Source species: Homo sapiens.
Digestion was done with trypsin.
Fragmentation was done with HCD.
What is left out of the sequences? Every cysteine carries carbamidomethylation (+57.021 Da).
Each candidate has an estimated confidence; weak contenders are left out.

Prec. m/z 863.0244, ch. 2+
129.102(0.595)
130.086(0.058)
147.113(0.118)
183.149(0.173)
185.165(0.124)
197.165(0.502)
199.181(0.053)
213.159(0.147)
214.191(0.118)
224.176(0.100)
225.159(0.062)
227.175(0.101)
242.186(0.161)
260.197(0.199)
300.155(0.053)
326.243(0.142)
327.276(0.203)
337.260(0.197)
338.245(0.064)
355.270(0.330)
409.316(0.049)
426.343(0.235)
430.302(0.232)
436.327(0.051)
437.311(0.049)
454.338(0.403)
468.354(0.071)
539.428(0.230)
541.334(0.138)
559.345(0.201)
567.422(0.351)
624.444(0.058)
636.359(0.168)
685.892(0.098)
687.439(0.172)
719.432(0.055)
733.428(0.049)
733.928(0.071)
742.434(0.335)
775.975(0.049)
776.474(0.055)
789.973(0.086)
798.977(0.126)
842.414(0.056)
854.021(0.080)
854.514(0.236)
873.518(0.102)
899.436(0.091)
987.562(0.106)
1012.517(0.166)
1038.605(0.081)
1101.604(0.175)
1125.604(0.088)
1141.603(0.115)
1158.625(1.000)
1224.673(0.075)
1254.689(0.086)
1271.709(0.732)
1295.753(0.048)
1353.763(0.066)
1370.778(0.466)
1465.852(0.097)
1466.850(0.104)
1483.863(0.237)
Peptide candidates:
#1 KIIVLGNNWKEGLLK (near certain, 99%)
Modifications: none
Chemical formula: C81H137N21O20
Monoisotopic mass: 1724.0349 Da
Mass error: -0.4 ppm
Share of listed intensity explained: 87%
Protein match: SEC14-like protein 3 (SEC14L3, Q9UDX4)
Residues: 216-230
Protein's organism: Homo sapiens
Measured neutral mass: 1724.034 Da
Marked peaks:
ion	m/z
y10	1158.625
y11	1271.709
y1-H2O	129.102
y12	1370.778
b4	454.338
b5	567.422
y13++	742.434
b3	355.270
y13	1483.863
prec-NH3++	854.514
a4	426.343
y4	430.302
a5	539.428
a3	327.276
y5	559.345
y2	260.197
b3-H2O	337.260
y9	1101.604
y6	687.439
y11++	636.359
b2	242.186
internal IV	213.159
internal IIV	326.243
y5-H2O	541.334
y14++	798.977
internal IV-CO	185.165
a2	214.191
y1	147.113
y10-NH3	1141.603
y8	987.562
b13 isotope	1466.850
y7	873.518
internal II	227.175
b2-H2O	224.176
y12++	685.892
b13	1465.852
b14++	789.973
y11-NH3	1254.689
b9	1038.605
prec-H2O++	854.021
y13-NH3++	733.928
y12-NH3	1353.763
b3-NH3	338.245
b2-NH3	225.159
y1-NH3	130.086
b6	624.444
internal II-CO	199.181
internal EGL	300.155
b4-H2O	436.327
b13++	733.428
b4-NH3	437.311
b11	1295.753